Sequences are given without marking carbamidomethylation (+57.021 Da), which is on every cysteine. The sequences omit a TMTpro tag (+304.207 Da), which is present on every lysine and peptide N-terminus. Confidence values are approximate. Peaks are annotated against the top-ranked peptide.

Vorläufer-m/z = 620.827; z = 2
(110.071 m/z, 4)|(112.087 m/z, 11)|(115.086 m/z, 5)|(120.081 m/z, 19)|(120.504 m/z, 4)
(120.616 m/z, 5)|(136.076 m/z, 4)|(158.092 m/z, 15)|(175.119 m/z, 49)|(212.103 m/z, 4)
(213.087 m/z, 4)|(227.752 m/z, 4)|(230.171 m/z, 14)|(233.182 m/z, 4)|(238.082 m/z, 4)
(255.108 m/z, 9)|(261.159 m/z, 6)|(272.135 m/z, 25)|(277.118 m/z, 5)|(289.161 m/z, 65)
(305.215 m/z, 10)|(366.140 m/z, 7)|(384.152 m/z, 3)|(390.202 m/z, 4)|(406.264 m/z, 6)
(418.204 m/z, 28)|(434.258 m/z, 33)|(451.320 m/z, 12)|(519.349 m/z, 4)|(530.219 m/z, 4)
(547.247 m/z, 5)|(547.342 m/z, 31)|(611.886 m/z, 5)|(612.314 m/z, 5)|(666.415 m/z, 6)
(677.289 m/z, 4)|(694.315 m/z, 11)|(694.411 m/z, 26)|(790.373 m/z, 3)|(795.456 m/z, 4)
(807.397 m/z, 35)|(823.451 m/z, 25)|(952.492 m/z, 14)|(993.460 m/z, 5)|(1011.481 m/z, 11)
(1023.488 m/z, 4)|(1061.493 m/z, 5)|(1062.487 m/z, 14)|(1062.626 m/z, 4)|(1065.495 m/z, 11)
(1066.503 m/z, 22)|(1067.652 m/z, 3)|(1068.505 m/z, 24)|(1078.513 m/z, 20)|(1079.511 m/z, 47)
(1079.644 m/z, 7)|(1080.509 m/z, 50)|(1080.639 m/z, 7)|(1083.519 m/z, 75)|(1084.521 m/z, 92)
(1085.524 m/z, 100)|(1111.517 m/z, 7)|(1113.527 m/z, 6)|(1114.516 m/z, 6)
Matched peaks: 112.087 R-NH3 immonium, 120.081 F immonium, 158.092 y1-NH3+, 175.119 y1+, 272.135 y2-NH3+, 289.161 y2+, 305.215 cleaved tag, 390.202 int. LFE, 406.264 a1+, 418.204 y3+, 434.258 b1+, 519.349 a2+, 530.219 y4-NH3+, 547.247 y4+, 547.342 b2+, 612.314 precursor-NH3++, 666.415 a3+, 677.289 y5-NH3+, 694.315 y5+, 694.411 b3+, 790.373 y6-NH3+, 795.456 a4+, 807.397 y6+, 823.451 b4+, 952.492 b5+
Candidate: ELFEENR (confidence 99%)
Calculated mass: 1239.6420 Da
Share of listed intensity explained: 41%
Bonds covered: 6 of 6
Protein match: Protein TASOR (TASOR, Q9UK61)

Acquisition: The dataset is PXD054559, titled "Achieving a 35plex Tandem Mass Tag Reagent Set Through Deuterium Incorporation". The analysed material came from Homo sapiens. Recorded for this sample: material: cells. The enzyme used for digestion was trypsin. Precursor fragmentation: HCD.